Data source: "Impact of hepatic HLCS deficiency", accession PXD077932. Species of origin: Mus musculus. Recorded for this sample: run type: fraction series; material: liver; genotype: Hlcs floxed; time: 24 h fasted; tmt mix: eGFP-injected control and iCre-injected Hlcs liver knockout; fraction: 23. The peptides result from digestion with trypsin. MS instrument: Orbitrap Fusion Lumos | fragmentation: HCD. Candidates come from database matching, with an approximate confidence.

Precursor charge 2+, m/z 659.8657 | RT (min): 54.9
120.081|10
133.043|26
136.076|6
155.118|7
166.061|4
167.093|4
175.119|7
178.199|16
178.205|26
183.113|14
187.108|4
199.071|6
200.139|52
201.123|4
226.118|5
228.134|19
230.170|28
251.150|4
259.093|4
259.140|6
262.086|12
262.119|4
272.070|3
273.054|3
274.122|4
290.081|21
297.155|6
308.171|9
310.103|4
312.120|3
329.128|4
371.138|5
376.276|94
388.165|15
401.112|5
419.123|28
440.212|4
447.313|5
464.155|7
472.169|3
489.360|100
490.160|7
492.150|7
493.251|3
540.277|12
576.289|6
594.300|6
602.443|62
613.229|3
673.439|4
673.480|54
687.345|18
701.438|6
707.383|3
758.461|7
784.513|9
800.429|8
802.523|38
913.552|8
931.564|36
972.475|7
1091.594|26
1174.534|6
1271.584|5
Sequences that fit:
- NLC(cam)EEALLK(tmt) (high)
Modified residues: carbamidomethylation on C3 and a TMT 6/10/11-plex tag on K9
Precursor mass error: +0.2 ppm
Matched intensity: 70%
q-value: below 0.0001
Organism: Mus musculus
Matched peaks: 376.276 (y1), 489.360 (y2), 602.443 (y3), 673.480 (y4), 802.523 (y5), 931.564 (y6), 1091.594 (y7), 228.134 (b2), 388.165 (b3), 784.513 (y5-H2O), 913.552 (y6-H2O), 371.138 (b3-NH3), 200.139 (a2), 259.093 (int. EE), 262.086 (int. C(cam)E-CO), 272.070 (int. C(cam)E-H2O), 274.122 (int. LC(cam)), 290.081 (int. C(cam)E), 401.112 (int. C(cam)EE-H2O), 419.123 (int. C(cam)EE), 490.160 (int. C(cam)EEA), 133.043 (Imm-C(cam)), 230.170 (tag ion)